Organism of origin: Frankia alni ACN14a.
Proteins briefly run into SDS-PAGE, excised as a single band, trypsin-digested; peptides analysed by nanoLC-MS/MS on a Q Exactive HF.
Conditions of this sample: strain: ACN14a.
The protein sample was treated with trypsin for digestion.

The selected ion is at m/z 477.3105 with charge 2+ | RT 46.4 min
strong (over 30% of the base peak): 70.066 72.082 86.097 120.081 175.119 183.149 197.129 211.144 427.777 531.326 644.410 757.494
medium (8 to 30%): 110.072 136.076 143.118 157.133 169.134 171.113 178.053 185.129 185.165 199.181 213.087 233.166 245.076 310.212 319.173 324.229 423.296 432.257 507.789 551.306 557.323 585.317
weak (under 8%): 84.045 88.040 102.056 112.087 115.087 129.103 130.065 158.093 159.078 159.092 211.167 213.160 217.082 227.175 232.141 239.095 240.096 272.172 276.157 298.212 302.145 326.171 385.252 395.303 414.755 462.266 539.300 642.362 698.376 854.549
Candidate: VPIIVLSGR
Match confidence: 0.99
Modifications: none
Elemental formula: C44H80N12O11
Error: -0.5 ppm
Matched intensity: 70%
Bonds covered: 8 of 8
Protein match: Response regulator in two-component regulatory system with KdpD, regulation of potassium translocation (OmpR family) (kdpE, Q0RF19)
Organism: Frankia alni
Precursor neutral mass: 952.606 Da
Order not fixed by the main ion series: none
Marked peaks: 70.07: imm(P), 72.08: imm(V), 86.10: imm(L/I), 112.09: imm(R-17), 158.09: y1-17, 169.13: a2, 175.12: y1, 183.15: internal-PI-28, 185.17: internal-IV-28, 197.13: b2, 199.18: internal-II-28, 211.14: internal-PI, 213.16: internal-IV, 227.18: internal-II, 232.14: y2, 302.15: y3-17, 310.21: b3, 319.17: y3, 324.23: internal-PII, 395.30: a4, 423.30: b4, 427.78: y8^2, 432.26: y4, 531.33: y5, 644.41: y6, 757.49: y7, 854.55: y8